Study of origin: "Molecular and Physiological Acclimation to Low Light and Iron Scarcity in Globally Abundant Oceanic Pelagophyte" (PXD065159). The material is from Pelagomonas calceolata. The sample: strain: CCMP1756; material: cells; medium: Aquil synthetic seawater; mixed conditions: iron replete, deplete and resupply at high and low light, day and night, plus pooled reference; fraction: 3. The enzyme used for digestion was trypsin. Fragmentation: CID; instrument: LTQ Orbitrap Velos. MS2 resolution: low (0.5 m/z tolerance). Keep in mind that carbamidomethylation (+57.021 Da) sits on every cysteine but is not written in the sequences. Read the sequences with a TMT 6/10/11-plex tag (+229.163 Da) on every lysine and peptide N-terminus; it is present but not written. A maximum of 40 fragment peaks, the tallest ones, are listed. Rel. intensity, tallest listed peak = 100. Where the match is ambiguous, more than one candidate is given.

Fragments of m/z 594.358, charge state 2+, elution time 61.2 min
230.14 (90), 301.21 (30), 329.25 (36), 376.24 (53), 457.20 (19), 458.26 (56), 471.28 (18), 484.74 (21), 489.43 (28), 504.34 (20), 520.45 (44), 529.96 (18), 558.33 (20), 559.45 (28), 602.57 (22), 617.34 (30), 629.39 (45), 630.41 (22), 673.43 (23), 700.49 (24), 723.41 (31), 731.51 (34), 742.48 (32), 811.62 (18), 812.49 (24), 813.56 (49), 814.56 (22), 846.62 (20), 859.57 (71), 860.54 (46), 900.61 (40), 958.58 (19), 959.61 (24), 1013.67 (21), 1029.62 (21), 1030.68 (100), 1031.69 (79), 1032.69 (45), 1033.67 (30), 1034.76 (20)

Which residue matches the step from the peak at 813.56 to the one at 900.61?
The gap amounts to 87.05; the matching residue is serine (S) at residue mass 87.03.

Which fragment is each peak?
- a1, 301.21
- b1, 329.25
- y5, 559.45
- b3, 629.39
- b3+i, 630.41
- y6, 673.43
- b4, 742.48
- b5, 813.56
- b5+i, 814.56
- y7, 859.57
- y7+i, 860.54
- b6, 900.61
- b7, 1013.67

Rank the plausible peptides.
VWNLASLR (confident)